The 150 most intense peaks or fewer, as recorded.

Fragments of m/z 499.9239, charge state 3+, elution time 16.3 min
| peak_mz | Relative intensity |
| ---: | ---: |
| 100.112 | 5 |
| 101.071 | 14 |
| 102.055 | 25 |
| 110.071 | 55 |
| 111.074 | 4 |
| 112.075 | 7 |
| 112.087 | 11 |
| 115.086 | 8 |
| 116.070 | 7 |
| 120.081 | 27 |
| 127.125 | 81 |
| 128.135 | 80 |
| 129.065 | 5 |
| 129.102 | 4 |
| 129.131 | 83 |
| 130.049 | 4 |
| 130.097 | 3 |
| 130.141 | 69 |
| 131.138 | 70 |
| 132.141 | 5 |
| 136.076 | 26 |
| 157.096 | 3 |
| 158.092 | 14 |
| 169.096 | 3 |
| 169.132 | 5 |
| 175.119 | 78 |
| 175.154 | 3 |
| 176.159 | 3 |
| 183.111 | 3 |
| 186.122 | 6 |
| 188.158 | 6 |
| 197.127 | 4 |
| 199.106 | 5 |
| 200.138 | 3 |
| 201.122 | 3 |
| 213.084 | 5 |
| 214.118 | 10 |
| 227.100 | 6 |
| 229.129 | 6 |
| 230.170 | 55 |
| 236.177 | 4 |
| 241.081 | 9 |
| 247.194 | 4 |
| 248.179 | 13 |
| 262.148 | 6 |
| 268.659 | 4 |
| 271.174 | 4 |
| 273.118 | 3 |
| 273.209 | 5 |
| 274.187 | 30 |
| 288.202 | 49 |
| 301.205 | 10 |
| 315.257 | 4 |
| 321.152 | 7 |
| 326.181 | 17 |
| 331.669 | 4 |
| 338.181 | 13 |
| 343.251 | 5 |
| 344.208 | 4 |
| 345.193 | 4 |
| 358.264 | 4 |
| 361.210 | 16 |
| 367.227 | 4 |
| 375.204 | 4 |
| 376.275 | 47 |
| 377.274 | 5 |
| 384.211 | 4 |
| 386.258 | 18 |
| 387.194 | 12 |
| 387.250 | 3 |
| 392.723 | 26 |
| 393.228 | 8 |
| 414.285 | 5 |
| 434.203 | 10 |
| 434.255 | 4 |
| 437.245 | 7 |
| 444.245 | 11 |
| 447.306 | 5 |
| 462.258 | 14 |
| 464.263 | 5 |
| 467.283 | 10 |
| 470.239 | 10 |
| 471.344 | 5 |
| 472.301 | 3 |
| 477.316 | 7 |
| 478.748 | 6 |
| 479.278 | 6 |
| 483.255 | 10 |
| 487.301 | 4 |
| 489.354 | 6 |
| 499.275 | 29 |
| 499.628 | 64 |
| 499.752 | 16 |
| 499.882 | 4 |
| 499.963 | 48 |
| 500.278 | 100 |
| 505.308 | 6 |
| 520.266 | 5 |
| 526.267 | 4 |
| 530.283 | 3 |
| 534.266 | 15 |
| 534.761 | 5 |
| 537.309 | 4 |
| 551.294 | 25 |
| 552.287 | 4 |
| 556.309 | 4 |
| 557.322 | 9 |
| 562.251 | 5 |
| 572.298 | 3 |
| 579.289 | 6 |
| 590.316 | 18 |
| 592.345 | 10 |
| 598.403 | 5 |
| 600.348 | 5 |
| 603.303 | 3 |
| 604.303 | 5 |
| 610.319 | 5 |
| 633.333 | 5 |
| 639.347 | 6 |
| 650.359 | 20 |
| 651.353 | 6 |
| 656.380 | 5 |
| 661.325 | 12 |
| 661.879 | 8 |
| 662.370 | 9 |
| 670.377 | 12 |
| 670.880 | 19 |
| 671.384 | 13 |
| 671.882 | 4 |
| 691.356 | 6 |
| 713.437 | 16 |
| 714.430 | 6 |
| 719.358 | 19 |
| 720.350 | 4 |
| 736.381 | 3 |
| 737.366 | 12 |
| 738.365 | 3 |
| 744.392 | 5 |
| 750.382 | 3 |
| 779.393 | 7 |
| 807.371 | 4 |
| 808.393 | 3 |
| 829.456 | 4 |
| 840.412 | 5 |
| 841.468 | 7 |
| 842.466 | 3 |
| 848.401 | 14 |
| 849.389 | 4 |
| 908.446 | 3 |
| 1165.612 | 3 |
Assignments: 175.119 = y1 | 338.181 = y2 | 437.245 = y3 | 551.294 = y4 | 650.359 = y5 | 908.446 = y7 | 361.210 = b1 | 462.258 = b2 | 590.316 = b3 | 719.358 = b4 | 848.401 = b5 | 158.092 = y1-NH3 | 321.152 = y2-NH3 | 534.266 = y4-NH3 | 633.333 = y5-NH3 | 444.245 = b2-H2O | 572.298 = b3-H2O | 101.071 = imm. Q | 102.055 = imm. E | 112.087 = imm. R-NH3 | 136.076 = imm. Y | 230.170 = intact tag | 127.125 = reporter | 128.135 = reporter | 129.131 = reporter | 130.141 = reporter | 131.138 = reporter | 132.141 = reporter M+1
Proposed peptide: (+229.16)-MTQEEVNVYR, probability 99%
Chemical formula: C61[13C]4H105N16[15N]O21S; Calculated mass: 1496.7496 Da; Intensity explained: 41%; Protein match: Probable ATP-dependent RNA helicase DDX46 (DDX46, E1BSC0); Residues the ladder does not order: none

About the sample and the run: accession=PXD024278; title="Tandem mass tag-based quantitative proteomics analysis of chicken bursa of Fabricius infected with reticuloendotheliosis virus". Sample: Gallus gallus. Protein cleavage by trypsin. Which instrument and fragmentation? Q Exactive Plus and HCD.